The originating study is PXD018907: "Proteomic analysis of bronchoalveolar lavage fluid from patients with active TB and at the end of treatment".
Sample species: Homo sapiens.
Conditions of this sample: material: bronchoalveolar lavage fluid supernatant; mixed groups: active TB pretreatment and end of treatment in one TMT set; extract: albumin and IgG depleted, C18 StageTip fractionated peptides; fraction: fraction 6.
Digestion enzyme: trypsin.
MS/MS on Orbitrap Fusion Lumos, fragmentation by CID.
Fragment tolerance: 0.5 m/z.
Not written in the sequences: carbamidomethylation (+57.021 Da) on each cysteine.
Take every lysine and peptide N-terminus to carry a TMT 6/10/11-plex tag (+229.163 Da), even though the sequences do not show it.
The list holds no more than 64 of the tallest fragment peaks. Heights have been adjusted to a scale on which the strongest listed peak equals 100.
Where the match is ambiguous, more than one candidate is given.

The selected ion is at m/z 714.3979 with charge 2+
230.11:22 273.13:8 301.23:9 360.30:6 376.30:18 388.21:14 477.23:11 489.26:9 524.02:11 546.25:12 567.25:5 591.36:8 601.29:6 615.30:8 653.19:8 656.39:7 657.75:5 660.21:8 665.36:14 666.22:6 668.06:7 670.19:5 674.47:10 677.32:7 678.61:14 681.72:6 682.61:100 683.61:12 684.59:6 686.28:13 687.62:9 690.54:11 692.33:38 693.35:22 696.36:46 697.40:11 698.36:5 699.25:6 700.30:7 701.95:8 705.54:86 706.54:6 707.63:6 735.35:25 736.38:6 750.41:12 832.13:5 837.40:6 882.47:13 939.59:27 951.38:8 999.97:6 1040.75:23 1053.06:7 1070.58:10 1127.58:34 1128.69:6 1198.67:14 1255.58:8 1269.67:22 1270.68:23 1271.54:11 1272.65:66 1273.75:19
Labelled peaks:
- 376.30: y1 +K
- 477.23: y2 +T
- 591.36: y3 +N
- 735.35: y5 +GS
- 882.47: y6 +F
- 939.59: y7 +G
- 1127.58: y9 +ST
- 301.23: b1 +A
- 388.21: b2 +S
- 489.26: b3 +T
- 546.25: b4 +G
- 750.41: b6 +FG
- 837.40: b7 +S
- 951.38: b8 +N
- 273.13: a1
- 360.30: a2
- 665.36: a5
- 705.54: parent-H2O++
- 736.38: y5 13C
- 1128.69: y9 13C
Best candidate: ASTGFGSNTK [0.99]
Elemental formula: C56[13C]8H104N14[15N]2O20
Monoisotopic mass: 1426.7822 Da
Observed mass: 1426.781 Da